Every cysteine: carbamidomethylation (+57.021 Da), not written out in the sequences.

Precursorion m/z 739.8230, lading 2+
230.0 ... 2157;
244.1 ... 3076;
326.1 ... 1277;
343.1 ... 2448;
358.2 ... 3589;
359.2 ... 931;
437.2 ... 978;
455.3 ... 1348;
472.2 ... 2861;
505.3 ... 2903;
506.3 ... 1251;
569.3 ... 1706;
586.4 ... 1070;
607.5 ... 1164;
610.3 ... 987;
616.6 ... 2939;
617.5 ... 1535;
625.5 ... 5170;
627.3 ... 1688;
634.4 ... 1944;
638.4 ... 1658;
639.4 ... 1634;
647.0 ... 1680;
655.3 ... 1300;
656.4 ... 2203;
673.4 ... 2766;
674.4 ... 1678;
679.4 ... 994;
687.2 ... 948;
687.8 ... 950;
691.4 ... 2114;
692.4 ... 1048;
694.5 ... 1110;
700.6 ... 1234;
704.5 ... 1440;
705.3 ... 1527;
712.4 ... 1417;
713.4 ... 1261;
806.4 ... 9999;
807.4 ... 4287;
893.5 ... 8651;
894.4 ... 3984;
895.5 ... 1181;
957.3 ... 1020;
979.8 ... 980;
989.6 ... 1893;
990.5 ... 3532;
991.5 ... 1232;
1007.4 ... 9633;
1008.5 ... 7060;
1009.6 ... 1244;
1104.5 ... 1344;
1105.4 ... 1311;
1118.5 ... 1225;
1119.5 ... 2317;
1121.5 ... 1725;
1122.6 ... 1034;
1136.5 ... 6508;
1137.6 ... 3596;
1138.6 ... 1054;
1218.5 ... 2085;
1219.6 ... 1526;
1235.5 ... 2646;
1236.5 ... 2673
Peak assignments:
230.0	b2
244.1	y2
326.1	b3-NH3
343.1	b3
358.2	y3
359.2	y3+i
455.3	b4-NH3
472.2	b4
505.3	y4
506.3	y4+i
569.3	b5-NH3
586.4	b5
625.5	y11^2
634.4	y5
655.3	b6-H2O
691.4	y6
692.4	y6+i
806.4	y7
807.4	y7+i
893.5	y8
894.4	y8+i
957.3	b9-NH3
990.5	y9-NH3
991.5	y9-NH3+i
1007.4	y9
1008.5	y9+i
1104.5	b10-NH3
1118.5	y10-H2O
1121.5	b10
1122.6	b10+i
1136.5	y10
1137.6	y10+i
1218.5	b11-NH3
1219.6	b11-NH3+i
1235.5	b11
What it could be:
* DNLENSN[Deamidated]GEFNPK (confidence 0.95)
Theoretical neutral mass: 1477.6321 Da; Precursor mass error: -0.5 ppm; Cleavages seen: 10 of 12; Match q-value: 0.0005; Order not fixed by the main ion series: D1-N2, P12-K13

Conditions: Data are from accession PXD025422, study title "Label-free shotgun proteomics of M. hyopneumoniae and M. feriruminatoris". Species listed for the study: Mesomycoplasma hyopneumoniae 232 and Mycoplasma feriruminatoris. Experimental condition: strain: 232; material: cells; medium: Hayflick medium without glucose with 0.5% sodium pyruvate; time: 48 h growth. The protein sample was treated with trypsin for digestion. The measurements used LTQ Orbitrap Velos as the mass spectrometer and CID for fragmentation. The fragment scans are low resolution (about ±0.5 m/z).